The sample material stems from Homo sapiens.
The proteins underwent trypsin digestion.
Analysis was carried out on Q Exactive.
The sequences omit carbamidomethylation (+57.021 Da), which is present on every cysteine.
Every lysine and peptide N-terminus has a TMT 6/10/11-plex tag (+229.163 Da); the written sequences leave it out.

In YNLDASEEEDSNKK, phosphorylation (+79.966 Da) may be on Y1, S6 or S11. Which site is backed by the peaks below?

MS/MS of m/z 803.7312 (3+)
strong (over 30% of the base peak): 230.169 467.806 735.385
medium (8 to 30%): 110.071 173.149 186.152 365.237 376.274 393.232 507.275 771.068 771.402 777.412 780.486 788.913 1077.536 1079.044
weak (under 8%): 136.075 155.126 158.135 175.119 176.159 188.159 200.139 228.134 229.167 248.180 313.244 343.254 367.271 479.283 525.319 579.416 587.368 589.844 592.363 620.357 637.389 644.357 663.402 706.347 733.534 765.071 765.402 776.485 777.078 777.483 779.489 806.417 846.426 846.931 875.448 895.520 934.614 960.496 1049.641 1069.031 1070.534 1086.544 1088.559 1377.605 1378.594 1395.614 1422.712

S6 bears the modification, and the peptide is YNLDAS[Phospho]EEEDSNKK. Agreement with b1 at 393.232, b2 at 507.275 and b4 at 735.385 is found for S6 but not for Y1. The ions y4^2+ at 467.806, y5^2+ at 525.319 and y4 at 934.614 fit S6 and not S11.

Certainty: very strong, 99%
Ions assigned: 230.169 (intact tag) | 467.806 (y4^2+) | 735.385 (b4) | 771.402 (precursor-H3PO4^3+ M+1) | 507.275 (b2) | 376.274 (y1) | 393.232 (b1) | 771.068 (precursor-H3PO4^3+) | 365.237 (a1) | 788.913 (y10-H3PO4^2+) | 620.357 (b3) | 592.363 (a3) | 136.075 (imm Y) | 525.319 (y5^2+) | 806.417 (b5) | 367.271 (y2^2+) | 1377.605 (b10-H3PO4) | 934.614 (y4) | 1049.641 (y5) | 846.931 (y11-H3PO4^2+ M+1) | 479.283 (a2) | 875.448 (b6-H3PO4) | 228.134 (internal NL) | 200.139 (internal NL-CO) | 589.844 (y6^2+) | 846.426 (y11-H3PO4^2+) | 733.534 (y2)